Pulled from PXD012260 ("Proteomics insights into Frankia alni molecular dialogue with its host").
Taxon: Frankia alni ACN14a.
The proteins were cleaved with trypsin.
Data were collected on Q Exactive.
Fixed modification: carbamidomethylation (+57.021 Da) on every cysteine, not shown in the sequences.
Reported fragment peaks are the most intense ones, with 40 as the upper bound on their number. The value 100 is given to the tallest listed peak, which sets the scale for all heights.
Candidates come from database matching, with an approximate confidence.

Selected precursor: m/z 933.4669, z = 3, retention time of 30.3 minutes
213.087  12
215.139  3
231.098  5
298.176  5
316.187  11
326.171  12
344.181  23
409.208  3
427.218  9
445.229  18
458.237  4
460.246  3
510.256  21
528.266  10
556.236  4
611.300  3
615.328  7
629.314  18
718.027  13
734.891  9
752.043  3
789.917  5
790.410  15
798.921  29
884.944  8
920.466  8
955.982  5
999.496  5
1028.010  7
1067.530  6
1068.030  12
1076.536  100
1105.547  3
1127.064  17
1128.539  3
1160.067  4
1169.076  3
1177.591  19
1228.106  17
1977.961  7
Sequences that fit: {"[Acetyl]-STLTTTPGSAAGDQPAAPAAAPAHRPADR": 0.99}
Molecular formula: C117H188N38O42
Intensity explained: 85%
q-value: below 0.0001
Stretches of unproven order: S1-T2, G12-D13, P15-A17, P18-A21, P22-R25, P26-R29
Peak assignments: 1076.536 = y23++, 798.921 = y16++, 344.181 = b3, 1177.591 = y25++, 629.314 = b6-H2O, 445.229 = b4, 1127.064 = y24++, 1228.106 = y26++, 790.410 = y16-NH3++, 213.087 = b2-H2O, 1068.030 = y23-NH3++, 326.171 = b3-H2O, 316.187 = a3, 528.266 = b5-H2O, 427.218 = b4-H2O, 734.891 = y15++, 920.466 = y19++, 884.944 = y18++, 1028.010 = y22++, 615.328 = y12++, 1067.530 = y23-H2O++, 231.098 = b2, 955.982 = y20++, 999.496 = y21++, 789.917 = y16-H2O++, 458.237 = y4, 460.246 = y8++, 215.139 = int(TL), 1169.076 = y25-NH3++